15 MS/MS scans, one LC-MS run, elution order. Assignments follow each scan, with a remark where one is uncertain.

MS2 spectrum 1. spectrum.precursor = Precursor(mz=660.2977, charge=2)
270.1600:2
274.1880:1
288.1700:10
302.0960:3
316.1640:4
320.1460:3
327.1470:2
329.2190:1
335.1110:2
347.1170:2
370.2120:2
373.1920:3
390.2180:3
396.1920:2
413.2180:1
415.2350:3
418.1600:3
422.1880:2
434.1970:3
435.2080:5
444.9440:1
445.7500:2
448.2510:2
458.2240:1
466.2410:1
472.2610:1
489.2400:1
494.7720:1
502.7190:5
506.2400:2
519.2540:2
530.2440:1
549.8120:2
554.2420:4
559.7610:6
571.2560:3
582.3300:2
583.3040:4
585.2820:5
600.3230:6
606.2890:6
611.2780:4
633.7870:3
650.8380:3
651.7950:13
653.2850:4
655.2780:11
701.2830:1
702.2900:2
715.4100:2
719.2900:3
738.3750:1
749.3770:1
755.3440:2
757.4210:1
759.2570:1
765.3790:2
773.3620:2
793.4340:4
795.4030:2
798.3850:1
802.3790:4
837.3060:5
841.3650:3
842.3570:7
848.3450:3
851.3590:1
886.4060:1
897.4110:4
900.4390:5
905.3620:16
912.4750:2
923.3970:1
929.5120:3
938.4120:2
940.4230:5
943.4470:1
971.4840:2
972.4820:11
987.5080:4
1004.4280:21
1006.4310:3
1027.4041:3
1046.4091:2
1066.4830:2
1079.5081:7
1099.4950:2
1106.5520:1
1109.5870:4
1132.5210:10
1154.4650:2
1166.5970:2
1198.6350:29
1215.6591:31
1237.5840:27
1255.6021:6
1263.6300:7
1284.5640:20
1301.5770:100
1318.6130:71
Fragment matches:
y3 +C[+57.0215]QK 435.2080
y5 +M[+15.9949]H 719.2900
y6 +E 848.3450
y7 +G 905.3620
y8 +V 1004.4280
y8^2 502.7190
b2 +W[+15.9949]L 316.1640
b3 +V 415.2350
b4 +G 472.2610
y7-CH4SO 841.3650
y9-H2O 1099.4950
b7-H2O^2 434.1970
b8-H2O 1027.4041
a2 288.1700
prec-NH3^2 651.7950
Putative peptide: W[+15.9949]LVGEM[+15.9949]HC[+57.0215]QK
Probability correct: 35%
Competing matches: none

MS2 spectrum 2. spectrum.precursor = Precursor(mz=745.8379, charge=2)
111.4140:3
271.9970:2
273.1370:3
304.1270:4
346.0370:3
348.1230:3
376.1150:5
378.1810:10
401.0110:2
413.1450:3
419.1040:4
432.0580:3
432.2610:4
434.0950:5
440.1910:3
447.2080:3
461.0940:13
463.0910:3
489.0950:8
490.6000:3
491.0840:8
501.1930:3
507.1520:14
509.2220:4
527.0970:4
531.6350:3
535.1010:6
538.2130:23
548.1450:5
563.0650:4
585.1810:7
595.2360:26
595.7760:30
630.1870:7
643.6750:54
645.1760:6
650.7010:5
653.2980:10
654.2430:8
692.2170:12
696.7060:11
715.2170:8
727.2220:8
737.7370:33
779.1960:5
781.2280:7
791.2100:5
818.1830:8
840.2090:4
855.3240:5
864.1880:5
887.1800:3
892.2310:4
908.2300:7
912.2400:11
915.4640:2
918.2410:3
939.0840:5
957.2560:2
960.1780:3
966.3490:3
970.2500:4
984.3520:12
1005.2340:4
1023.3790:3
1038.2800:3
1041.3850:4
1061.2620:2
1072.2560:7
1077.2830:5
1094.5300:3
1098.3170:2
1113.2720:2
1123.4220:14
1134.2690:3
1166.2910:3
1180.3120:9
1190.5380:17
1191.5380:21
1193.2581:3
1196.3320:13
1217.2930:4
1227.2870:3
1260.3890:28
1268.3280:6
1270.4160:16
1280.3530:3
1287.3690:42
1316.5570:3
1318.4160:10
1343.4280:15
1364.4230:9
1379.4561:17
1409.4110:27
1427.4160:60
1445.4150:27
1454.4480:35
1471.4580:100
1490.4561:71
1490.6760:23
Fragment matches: none
Putative peptide: unidentified

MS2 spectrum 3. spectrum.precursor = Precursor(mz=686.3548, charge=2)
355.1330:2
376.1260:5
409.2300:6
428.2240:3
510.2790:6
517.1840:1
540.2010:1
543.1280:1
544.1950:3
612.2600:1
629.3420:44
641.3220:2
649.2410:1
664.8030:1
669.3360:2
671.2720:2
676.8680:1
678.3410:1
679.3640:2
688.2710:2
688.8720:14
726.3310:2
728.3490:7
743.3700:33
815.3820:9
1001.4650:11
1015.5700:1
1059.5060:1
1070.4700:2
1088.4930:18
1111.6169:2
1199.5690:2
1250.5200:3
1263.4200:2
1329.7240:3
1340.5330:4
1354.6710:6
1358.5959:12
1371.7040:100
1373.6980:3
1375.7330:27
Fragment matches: none
Putative peptide: unassigned

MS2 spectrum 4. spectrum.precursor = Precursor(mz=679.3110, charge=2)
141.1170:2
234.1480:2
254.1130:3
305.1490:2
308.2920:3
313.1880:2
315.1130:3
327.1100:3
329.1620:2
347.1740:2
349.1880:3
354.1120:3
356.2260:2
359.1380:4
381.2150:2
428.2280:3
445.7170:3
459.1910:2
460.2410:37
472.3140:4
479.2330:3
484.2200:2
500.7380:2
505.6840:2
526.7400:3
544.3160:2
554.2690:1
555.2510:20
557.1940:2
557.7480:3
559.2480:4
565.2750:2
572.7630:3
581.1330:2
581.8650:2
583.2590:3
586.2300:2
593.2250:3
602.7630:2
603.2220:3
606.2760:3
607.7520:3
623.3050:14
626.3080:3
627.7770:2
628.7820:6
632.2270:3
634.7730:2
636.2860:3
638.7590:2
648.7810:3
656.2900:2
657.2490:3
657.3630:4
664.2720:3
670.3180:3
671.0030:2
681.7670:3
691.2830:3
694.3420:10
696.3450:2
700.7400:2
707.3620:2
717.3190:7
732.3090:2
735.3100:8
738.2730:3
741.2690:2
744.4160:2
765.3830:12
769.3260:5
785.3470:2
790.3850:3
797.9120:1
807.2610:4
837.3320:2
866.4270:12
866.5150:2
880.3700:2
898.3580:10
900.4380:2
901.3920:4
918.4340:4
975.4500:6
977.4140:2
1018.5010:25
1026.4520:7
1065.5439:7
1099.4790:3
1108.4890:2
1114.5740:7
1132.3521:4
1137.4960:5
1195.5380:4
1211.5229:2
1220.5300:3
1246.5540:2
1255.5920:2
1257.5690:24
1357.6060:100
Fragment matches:
y2 +SK 234.1480
y4 +PE 460.2410
y5 +Y 623.3050
y6 +A 694.3420
y7 +A 765.3830
y8 +T 866.4270
y9 +C[+57.0215] 1026.4520
y10^2 +T[-18.0106] 555.2510
y11^2 +F 628.7820
b6 664.2720
b7 +A 735.3100
b11 1211.5229
y5-NH3 606.2760
b8-H2O 880.3700
b9-H2O 977.4140
a6 636.2860
prec 1357.6060
Putative peptide: TFT[-18.0106]C[+57.0215]TAAYPESK
Probability correct: 85%
Competing matches: none

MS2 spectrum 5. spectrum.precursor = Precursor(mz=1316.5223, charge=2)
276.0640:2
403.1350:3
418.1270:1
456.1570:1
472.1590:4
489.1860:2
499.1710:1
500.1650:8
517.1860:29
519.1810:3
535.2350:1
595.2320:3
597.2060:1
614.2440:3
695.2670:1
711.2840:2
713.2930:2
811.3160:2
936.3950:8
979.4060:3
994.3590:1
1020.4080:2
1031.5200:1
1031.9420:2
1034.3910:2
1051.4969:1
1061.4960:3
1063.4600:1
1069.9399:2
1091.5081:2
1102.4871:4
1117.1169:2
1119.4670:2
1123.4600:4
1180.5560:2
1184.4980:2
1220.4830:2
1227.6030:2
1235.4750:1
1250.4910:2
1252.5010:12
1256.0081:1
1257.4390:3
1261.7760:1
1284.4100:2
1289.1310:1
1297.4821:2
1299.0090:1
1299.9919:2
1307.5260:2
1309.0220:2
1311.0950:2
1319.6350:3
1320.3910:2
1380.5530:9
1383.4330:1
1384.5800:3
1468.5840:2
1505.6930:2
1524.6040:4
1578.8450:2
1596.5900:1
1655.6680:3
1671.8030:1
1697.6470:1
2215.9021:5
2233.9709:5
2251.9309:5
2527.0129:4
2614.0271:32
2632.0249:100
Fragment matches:
y5 595.2320
y7 +SE 811.3160
y9 +PA 979.4060
y11 +SG 1123.4600
y13 +PC[+57.0215] 1380.5530
y15 +GS 1524.6040
b3 +QC[+57.0215]N 403.1350
b4 +N 517.1860
b5 +P 614.2440
b6 +P 711.2840
b8 +PQ 936.3950
b12 1252.5010
b15 +PC[+57.0215]S 1596.5900
b22 2251.9309
b24 +DC[+57.0215] 2527.0129
b4-H2O 499.1710
b4-NH3 500.1650
b5-NH3 597.2060
b9-NH3 1034.3910
b12-NH3 1235.4750
a4 489.1860
prec-H2O^2 1307.5260
prec 2632.0249
Putative peptide: QC[+57.0215]NNPPPQN[+0.9840]GGSPC[+57.0215]SGPASETLDC[+57.0215]S
Probability correct: 98%
Competing matches: none

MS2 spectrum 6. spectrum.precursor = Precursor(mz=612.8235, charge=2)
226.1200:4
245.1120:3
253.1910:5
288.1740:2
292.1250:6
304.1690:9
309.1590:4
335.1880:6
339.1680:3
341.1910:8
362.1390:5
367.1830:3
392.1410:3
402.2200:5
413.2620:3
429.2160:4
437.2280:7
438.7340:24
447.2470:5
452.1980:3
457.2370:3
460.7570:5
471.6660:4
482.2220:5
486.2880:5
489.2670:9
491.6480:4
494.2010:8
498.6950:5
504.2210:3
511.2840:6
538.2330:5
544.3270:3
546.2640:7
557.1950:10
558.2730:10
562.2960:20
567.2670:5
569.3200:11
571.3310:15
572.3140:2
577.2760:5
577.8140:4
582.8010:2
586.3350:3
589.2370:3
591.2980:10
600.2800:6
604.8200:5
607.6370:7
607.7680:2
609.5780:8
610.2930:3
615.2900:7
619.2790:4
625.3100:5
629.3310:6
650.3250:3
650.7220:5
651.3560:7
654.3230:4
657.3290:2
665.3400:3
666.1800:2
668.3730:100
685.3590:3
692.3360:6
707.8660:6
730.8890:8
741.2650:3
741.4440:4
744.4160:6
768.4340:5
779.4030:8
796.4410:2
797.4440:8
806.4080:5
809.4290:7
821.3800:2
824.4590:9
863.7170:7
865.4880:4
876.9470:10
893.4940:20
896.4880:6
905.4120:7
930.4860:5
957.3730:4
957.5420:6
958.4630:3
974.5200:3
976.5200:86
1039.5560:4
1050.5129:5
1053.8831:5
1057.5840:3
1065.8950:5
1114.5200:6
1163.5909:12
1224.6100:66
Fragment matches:
y5 571.3310
y6 +P 668.3730
y7 +Q 796.4410
y8 +P 893.4940
y8^2 447.2470
y9 +T[-18.0106] 976.5200
y10^2 +F 562.2960
b4 429.2160
b6 +QP 654.3230
b10 1050.5129
y4-NH3 457.2370
y6-NH3 651.3560
y7-NH3 779.4030
y8-NH3^2 438.7340
a3 304.1690
int(T[-18.0106]PQ) 309.1590
Putative peptide: TFT[-18.0106]PQPPGLER
Probability correct: 90%
Competing matches: none

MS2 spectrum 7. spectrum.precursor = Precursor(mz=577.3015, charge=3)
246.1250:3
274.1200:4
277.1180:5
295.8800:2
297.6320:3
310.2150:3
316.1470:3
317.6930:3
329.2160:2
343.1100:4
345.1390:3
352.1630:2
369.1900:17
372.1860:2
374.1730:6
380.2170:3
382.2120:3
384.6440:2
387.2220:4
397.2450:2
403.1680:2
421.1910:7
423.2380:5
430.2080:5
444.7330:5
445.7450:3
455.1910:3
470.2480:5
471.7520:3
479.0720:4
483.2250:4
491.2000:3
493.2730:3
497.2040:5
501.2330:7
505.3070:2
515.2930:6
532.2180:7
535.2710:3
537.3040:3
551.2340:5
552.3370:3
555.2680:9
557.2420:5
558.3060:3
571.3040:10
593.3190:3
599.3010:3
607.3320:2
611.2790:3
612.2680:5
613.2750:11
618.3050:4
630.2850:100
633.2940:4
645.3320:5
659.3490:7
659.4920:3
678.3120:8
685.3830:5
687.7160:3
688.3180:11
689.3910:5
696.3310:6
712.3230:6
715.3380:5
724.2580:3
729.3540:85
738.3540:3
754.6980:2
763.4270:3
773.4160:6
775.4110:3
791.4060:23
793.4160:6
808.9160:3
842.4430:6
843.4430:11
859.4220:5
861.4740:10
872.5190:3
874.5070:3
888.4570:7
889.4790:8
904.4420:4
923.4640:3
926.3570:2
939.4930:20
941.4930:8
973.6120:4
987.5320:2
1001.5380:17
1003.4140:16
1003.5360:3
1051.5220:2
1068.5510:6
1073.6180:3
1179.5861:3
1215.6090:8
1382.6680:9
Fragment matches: none
Putative peptide: unidentified

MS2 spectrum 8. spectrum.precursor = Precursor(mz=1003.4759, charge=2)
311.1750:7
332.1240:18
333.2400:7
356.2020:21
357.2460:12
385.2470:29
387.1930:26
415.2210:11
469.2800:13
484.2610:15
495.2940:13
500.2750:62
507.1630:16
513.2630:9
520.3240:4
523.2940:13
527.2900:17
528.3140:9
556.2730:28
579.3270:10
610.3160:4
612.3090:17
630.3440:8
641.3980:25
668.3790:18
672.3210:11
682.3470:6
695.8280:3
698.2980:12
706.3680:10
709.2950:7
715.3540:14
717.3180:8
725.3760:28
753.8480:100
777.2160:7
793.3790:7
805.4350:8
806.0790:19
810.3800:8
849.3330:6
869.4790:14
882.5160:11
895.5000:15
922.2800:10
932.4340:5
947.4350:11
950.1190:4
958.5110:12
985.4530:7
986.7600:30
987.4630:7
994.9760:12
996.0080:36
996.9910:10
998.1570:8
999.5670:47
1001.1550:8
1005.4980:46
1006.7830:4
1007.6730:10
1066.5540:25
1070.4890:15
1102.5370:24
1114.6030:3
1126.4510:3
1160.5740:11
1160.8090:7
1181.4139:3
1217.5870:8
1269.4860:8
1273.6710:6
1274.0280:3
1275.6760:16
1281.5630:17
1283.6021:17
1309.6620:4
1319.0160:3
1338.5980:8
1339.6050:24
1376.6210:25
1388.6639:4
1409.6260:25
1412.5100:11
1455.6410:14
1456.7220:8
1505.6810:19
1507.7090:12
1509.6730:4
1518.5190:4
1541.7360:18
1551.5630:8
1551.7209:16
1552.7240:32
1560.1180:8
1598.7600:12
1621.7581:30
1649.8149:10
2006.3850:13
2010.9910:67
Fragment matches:
y7 793.3790
y11 1281.5630
y12 +G 1338.5980
y13 +A 1409.6260
y14^2 +P 753.8480
b4 385.2470
b5 +D 500.2750
b8 +PAG 725.3760
b13 1376.6210
y6-H2O 612.3090
a4 357.2460
prec-NH3^2 994.9760
Putative peptide: ITGLDPAGPN[+0.9840]FEYAEAPSR
Probability correct: 30%
Competing matches: none

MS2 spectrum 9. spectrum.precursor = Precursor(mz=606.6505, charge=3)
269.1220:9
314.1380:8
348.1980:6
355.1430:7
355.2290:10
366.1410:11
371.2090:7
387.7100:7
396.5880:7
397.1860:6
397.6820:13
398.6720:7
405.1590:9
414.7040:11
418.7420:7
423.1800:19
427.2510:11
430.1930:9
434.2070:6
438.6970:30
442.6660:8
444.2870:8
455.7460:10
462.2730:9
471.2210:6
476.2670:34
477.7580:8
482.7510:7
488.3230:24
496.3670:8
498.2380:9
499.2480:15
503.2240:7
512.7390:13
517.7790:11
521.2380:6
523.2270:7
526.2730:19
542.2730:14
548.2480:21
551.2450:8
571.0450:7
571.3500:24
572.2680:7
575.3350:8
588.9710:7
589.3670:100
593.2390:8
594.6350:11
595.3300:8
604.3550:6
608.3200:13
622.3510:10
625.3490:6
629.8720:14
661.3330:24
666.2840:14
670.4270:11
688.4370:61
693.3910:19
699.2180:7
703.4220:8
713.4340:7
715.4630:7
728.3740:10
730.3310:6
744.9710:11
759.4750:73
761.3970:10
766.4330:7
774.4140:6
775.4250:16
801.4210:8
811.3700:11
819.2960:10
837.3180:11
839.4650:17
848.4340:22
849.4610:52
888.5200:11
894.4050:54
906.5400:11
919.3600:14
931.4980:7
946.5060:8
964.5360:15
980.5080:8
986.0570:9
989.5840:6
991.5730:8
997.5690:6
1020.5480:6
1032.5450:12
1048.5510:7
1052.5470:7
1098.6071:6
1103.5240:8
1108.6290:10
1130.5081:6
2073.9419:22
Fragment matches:
y4 488.3230
y5 +T 589.3670
y6 +V 688.4370
y7 +A 759.4750
y8 +F 906.5400
y9 +T[-18.0106] 989.5840
b11 1130.5081
y5-H2O 571.3500
y6-H2O 670.4270
y8-H2O 888.5200
b8-H2O 811.3700
b9-H2O 894.4050
int(EPS) 314.1380
int(PSQGT) 471.2210
int(PSQGTT) 572.2680
Putative peptide: QEPSQGTTT[-18.0106]FAVTSILR
Probability correct: 15%
Competing matches: QEPSQGT[-18.0106]TTFAVTSILR, 10%
These differ only in where the modification sits.

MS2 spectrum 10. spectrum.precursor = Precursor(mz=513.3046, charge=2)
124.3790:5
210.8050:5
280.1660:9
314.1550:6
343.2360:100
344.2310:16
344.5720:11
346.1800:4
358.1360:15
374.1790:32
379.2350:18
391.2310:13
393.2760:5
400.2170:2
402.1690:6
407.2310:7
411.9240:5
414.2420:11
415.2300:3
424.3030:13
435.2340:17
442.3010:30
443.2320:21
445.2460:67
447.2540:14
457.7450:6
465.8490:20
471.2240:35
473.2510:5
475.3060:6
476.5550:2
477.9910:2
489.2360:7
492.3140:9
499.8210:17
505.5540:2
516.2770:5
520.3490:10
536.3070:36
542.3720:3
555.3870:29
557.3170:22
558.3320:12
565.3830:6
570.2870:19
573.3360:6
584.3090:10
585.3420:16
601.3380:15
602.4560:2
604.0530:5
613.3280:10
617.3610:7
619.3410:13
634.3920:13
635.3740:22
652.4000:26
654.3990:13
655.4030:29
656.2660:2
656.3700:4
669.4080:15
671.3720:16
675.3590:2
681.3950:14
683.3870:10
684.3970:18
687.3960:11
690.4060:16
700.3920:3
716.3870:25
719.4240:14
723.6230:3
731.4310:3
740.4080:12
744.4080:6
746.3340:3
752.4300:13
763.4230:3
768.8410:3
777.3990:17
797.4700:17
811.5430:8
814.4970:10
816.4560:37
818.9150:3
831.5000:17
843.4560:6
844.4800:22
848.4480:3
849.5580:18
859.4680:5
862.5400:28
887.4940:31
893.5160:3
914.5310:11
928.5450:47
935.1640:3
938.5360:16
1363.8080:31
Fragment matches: none
Putative peptide: no peptide assigned

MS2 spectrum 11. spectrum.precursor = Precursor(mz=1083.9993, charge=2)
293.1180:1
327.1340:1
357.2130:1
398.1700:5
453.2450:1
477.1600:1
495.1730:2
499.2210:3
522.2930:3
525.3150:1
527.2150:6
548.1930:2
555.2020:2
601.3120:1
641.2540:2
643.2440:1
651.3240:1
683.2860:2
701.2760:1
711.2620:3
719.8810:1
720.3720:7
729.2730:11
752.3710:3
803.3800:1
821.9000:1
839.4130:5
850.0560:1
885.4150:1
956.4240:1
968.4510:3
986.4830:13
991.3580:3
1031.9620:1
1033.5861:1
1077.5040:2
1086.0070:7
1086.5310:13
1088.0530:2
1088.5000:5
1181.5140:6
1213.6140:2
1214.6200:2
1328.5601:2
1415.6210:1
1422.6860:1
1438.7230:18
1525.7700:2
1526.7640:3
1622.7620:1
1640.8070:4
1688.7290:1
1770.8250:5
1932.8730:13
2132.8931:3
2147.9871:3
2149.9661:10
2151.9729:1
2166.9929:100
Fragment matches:
y4 522.2930
y5 +E 651.3240
y6 +T 752.3710
y7 +S 839.4130
y8 +F 986.4830
y10 +QV 1213.6140
y12 +PQ 1438.7230
y13 +S 1525.7700
y14 +N[+0.9840] 1640.8070
y15^2 +E 885.4150
y16 +Y 1932.8730
b3 +AYY 398.1700
b4 +E 527.2150
b6 +N[+0.9840]S 729.2730
b10 1181.5140
b11 +F 1328.5601
b12 +S 1415.6210
y3-H2O 357.2130
y14-H2O 1622.7620
b6-H2O 711.2620
a4 499.2210
a6 701.2760
prec 2166.9929
int(PQQV) 453.2450
int(YEN[+0.9840]S) 495.1730
y10 M+1 1214.6200
y13 M+1 1526.7640
Putative peptide: AYYEN[+0.9840]SPQQVFSTEFEVK
Probability correct: 90%
Competing matches: none

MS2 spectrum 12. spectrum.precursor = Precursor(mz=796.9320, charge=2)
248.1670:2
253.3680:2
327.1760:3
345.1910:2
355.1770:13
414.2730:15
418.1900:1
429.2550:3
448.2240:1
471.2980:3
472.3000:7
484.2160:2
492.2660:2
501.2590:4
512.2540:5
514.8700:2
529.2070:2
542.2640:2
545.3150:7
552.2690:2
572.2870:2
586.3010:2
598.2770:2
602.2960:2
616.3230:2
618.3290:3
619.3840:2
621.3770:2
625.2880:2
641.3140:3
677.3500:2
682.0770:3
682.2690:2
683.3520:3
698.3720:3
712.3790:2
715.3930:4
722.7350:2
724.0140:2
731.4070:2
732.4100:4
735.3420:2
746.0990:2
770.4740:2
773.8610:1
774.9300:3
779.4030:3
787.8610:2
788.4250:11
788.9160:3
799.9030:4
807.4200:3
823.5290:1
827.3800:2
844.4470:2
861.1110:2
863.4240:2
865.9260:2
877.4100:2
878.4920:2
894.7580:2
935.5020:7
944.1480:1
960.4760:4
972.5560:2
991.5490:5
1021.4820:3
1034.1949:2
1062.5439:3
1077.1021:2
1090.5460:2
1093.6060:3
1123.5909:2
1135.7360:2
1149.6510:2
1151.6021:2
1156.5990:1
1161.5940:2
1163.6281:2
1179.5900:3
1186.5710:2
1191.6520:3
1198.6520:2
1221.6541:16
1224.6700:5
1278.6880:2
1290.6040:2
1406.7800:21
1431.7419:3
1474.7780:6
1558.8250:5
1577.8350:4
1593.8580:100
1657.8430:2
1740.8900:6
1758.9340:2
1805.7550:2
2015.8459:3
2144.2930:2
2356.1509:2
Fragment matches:
y4 414.2730
y5 +M 545.3150
y7 +SV 731.4070
y8 +F 878.4920
y11 +ETL 1221.6541
y12 +K[+57.0215] 1406.7800
b4 602.2960
b9 1179.5900
b2-NH3 355.1770
b3-NH3 484.2160
b6-H2O 844.4470
b9-H2O 1161.5940
a9 1151.6021
prec-NH3^2 788.4250
Putative peptide: WK[+57.0215]ETLFSVMPGLK
Probability correct: 55%
Competing matches: [+57.0215]-WKETLFSVMPGLK, 15%
These differ only in where the modification sits.

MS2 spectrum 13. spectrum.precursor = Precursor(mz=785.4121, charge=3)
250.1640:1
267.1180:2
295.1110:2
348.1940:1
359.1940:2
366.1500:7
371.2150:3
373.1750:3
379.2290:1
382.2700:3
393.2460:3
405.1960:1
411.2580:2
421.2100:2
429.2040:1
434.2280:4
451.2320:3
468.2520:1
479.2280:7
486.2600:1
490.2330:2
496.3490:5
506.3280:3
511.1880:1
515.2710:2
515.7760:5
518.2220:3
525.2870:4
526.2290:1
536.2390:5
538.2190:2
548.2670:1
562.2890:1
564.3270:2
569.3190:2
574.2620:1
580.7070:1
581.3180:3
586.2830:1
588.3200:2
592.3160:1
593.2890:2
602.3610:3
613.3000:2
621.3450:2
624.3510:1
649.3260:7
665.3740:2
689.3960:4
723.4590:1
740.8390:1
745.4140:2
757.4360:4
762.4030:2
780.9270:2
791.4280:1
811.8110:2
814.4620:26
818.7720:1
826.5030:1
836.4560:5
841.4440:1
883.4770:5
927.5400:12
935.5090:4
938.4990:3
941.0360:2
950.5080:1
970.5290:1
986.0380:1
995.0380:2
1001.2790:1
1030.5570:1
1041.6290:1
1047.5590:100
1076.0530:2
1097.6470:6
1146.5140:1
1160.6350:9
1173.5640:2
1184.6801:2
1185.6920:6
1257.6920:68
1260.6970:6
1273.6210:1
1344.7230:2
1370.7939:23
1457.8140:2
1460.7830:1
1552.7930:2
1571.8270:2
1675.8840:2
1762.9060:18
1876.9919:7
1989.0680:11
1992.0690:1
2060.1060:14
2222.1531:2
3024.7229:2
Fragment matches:
y11^2 588.3200
b5 562.2890
b6 +S 649.3260
b7 +I 762.4030
b20^2 1076.0530
y10-NH3 1030.5570
y10-NH3^2 515.7760
int(AQQT) 429.2040
Putative peptide: VIVSM[+31.9898]SIAFAQQTELSRISGGK
Probability correct: 40%
Competing matches: none

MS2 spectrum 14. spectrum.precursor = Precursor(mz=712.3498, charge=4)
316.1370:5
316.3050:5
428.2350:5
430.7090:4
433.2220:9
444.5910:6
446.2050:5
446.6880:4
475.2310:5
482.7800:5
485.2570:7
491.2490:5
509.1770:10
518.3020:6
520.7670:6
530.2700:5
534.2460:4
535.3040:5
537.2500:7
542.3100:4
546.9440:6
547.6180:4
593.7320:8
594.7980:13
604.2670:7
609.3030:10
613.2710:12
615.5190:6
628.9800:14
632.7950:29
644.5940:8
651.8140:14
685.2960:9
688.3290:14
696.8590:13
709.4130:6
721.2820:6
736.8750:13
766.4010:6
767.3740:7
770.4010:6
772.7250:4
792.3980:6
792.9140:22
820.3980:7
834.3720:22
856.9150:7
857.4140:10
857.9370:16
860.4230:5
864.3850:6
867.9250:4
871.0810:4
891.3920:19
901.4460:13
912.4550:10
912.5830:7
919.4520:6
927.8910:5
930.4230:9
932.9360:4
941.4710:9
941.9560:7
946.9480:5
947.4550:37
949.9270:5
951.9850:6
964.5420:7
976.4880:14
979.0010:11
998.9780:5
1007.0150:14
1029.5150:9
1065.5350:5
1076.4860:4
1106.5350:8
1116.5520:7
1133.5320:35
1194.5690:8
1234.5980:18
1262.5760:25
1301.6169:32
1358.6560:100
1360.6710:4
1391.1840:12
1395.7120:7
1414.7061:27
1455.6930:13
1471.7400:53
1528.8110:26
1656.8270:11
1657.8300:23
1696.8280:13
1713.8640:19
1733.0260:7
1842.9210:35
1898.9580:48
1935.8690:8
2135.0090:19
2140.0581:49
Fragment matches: none
Putative peptide: unassigned

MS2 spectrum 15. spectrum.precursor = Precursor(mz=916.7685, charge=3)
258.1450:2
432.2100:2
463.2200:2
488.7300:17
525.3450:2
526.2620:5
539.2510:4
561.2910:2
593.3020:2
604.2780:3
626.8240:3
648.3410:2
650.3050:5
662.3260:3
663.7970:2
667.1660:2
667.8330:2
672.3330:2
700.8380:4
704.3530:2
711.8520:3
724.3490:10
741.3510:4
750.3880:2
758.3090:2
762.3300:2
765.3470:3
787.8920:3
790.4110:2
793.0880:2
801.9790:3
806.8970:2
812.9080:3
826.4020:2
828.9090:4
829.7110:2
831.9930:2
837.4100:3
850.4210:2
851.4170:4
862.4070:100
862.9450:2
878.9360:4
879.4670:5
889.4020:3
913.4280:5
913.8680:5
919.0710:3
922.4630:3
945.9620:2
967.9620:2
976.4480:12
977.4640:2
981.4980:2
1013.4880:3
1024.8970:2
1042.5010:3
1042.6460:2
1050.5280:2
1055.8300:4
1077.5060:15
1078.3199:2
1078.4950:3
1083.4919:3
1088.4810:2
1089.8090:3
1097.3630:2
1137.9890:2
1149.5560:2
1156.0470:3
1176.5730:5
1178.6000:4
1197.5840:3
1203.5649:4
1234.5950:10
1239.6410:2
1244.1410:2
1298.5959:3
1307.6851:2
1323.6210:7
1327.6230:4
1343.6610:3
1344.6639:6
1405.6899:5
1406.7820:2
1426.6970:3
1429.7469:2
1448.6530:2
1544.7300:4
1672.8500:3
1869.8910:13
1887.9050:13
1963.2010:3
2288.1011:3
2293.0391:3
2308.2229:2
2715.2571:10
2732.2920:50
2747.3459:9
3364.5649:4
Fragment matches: none
Putative peptide: no confident match

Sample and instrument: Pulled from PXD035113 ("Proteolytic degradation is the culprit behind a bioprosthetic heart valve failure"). The sample was obtained from Homo sapiens. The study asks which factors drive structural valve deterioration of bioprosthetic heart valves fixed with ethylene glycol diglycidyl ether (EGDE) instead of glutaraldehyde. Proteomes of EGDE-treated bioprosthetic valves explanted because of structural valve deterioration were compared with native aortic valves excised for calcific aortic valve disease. Proteins were cut into peptides with trypsin. The instrument was maXis.